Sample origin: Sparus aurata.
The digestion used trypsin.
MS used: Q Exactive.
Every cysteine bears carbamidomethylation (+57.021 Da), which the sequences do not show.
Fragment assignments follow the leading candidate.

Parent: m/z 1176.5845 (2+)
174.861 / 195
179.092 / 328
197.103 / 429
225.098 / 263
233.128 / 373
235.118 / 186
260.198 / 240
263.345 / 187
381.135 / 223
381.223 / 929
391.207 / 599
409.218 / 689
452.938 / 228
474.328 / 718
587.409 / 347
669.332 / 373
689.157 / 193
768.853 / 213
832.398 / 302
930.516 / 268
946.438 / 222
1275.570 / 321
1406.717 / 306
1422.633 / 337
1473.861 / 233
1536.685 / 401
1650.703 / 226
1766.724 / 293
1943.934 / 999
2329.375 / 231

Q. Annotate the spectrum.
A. 197.103 internal SH-CO; 225.098 internal SH; 235.118 internal HP; 260.198 y(2)+; 381.223 a(4)+; 391.207 b(4)-H2O+; 409.218 b(4)+; 474.328 y(4)+; 587.409 y(5)+; 669.332 b(6)+; 768.853 b(13)++; 832.398 b(7)+; 930.516 y(8)+; 946.438 b(8)+; 1275.570 b(11)+; 1406.717 y(12)+; 1422.633 b(12)+; 1536.685 b(13)+; 1650.703 b(14)+; 1943.934 y(16)+

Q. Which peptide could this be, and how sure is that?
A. AISHPYYNSQNFNNDITLLK (0.99)

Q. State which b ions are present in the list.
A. b4, b6, b7, b8, b11, b12, b13 and b14.

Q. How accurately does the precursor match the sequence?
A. Taking 1176.5846 as the calculated m/z, the error equals -0.1 ppm.